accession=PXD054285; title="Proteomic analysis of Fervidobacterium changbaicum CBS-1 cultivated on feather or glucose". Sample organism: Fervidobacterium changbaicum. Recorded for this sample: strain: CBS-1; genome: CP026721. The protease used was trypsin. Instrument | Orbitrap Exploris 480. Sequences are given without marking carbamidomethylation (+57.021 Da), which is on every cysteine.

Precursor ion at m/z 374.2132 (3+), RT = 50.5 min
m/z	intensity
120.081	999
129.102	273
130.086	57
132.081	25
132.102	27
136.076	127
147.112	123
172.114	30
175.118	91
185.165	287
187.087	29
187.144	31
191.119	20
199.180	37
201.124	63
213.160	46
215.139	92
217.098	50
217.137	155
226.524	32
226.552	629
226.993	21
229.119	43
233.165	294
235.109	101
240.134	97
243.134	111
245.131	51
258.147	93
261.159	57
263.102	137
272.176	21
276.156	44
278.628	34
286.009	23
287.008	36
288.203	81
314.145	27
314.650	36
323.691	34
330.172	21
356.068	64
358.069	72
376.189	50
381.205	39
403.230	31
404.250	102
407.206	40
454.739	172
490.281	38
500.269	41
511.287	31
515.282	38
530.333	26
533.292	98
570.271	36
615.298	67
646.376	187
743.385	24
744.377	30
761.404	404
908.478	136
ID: VLFDLEKEK, 99%
Precursor mass error: +0.2 ppm
Backbone bonds with an ion: 7 of 8
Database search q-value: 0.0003
Protein match: tRNA(Met) cytidine acetate ligase (tmcAL, A0ABX5QT02)
Protein positions: 310-318
Species: Fervidobacterium changbaicum
Peptide ends: one end was not made by the enzyme
Order not shown by the fragments: V1-L2
Fragment matches: 120.081 (immonium F) | 129.102 (y1-H2O) | 130.086 (y1-NH3) | 147.112 (y1) | 185.165 (a2) | 201.124 (int(DL-CO)) | 213.160 (b2) | 215.139 (int(LE-CO)) | 229.119 (int(DL)) | 233.165 (int(LF-CO)) | 235.109 (int(FD-CO)) | 243.134 (int(LE)) | 258.147 (y2-H2O) | 261.159 (int(LF)) | 263.102 (int(FD)) | 276.156 (y2) | 323.691 (y5²⁺) | 376.189 (int(LFD)) | 381.205 (y6²⁺) | 404.250 (y3) | 454.739 (y7²⁺) | 500.269 (int(LEKE)) | 515.282 (y4-H2O) | 533.292 (y4) | 646.376 (y5) | 743.385 (y6-H2O) | 744.377 (y6-NH3) | 761.404 (y6) | 908.478 (y7)